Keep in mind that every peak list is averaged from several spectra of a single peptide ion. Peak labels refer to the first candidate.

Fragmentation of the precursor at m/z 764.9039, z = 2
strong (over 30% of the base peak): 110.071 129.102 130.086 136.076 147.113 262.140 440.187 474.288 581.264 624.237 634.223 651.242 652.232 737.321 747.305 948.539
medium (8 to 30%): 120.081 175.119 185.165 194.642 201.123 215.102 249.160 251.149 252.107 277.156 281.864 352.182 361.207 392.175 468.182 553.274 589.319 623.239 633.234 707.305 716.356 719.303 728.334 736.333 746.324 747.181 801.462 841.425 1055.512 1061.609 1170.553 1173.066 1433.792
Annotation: {"y_1": 147.11, "y_2": 262.14, "y_3": 361.21, "y_4": 474.29, "y_5": 589.32, "y_7": 801.46, "y_8": 948.54, "y_9": 1061.61, "b_4": 468.18, "b_5": 581.26, "b_6": 728.33, "b_7": 841.43, "b_9": 1055.51, "y_1-H2O": 129.10, "y_1-NH3": 130.09, "a_4": 440.19, "a_5": 553.27, "Imm-H": 110.07, "Imm-F": 120.08}
Potential peptides:
- TDNHLFLVDLVDK | firm
PTMs: none; Monoisotopic mass: 1527.7933 Da; Protein match: Serine hydroxymethyltransferase (glyA, P0A825); Order not shown by the fragments: T1-H4

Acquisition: Species sampled: Escherichia coli. Peptides were fragmented with HCD.